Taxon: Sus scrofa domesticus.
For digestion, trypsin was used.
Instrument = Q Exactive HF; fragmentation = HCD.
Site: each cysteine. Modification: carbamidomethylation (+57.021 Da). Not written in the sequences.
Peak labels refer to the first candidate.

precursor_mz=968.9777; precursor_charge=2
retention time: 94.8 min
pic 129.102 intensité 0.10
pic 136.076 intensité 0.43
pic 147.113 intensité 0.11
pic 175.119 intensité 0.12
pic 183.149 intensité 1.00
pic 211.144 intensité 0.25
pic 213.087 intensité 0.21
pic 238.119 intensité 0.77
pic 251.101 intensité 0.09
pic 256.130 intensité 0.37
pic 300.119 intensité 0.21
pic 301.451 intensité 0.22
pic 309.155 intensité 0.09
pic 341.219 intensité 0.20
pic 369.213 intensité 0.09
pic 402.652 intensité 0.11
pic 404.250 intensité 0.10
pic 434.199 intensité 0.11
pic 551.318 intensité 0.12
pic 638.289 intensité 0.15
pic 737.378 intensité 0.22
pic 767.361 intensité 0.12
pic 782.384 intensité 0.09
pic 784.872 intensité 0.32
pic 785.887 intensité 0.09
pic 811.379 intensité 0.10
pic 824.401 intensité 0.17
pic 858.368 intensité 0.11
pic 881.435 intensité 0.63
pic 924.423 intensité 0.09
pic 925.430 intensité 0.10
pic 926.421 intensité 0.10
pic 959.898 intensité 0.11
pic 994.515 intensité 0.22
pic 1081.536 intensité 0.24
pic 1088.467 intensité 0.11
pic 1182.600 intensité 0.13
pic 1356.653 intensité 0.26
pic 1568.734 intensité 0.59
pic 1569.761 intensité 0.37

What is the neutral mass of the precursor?
First m/z − 1.00728, then × 2: 1935.941 Da.

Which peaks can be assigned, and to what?
147.113 → y1 +K
404.250 → y4 +TGV
551.318 → y5 +F
737.378 → y7 +GE
824.401 → y8 +S
881.435 → y9 +G
994.515 → y10 +L
1081.536 → y11 +S
1182.600 → y12 +T
1356.653 → y14 +SS
1568.734 → y16 +PD
784.872 → y16++
256.130 → b3 +GTP
369.213 → b4 +I
129.102 → y1-H2O
238.119 → b3-H2O
925.430 → b10-H2O
341.219 → a4
183.149 → PI-CO internal
211.144 → PI internal
213.087 → PD internal
300.119 → PDS internal

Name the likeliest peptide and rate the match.
GTPIPDSSTSLGSGEFTGVK (confidence 99%)